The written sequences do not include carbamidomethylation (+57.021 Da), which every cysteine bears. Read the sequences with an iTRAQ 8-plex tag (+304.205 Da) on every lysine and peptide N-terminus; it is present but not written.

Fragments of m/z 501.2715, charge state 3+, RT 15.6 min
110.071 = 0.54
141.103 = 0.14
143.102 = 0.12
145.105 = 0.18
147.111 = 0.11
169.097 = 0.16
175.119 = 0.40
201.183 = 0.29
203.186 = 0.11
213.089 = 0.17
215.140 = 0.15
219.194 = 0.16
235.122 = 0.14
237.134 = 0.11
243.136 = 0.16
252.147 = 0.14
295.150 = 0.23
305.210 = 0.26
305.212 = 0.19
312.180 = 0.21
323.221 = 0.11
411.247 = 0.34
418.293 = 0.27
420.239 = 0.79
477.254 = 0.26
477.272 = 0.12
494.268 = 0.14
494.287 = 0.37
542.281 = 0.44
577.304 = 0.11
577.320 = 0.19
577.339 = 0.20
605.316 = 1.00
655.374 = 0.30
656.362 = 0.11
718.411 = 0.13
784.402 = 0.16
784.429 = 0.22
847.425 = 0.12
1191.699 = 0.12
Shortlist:
1) DGQLELMVHR - low, 50%
2) DGQIELMVHR - low, 50%
Precursor neutral mass: 1500.793 Da
Peak labels, assuming the first: 175.119 (y1 +R), 312.180 (y2 +H), 411.247 (y3 +V), 542.281 (y4 +M), 655.374 (y5 +L), 784.402 (y6 +E), 420.239 (b1 +D), 477.254 (b2 +G), 605.316 (b3 +Q), 718.411 (b4 +L), 847.425 (b5 +E), 295.150 (y2-NH3), 577.320 (a3), 215.140 (int LE-CO), 237.134 (int VH), 243.136 (int LE), 110.071 (Imm-H), 305.212 (whole tag)

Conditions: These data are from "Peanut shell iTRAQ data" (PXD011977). Source species: Arachis hypogaea. Recorded for this sample: run type: fraction series; material: shell; extract: high-pH reversed-phase peptide fraction; itraq channels: mixed treatment conditions. For digestion, trypsin was used. Note that the instrument was TripleTOF 5600.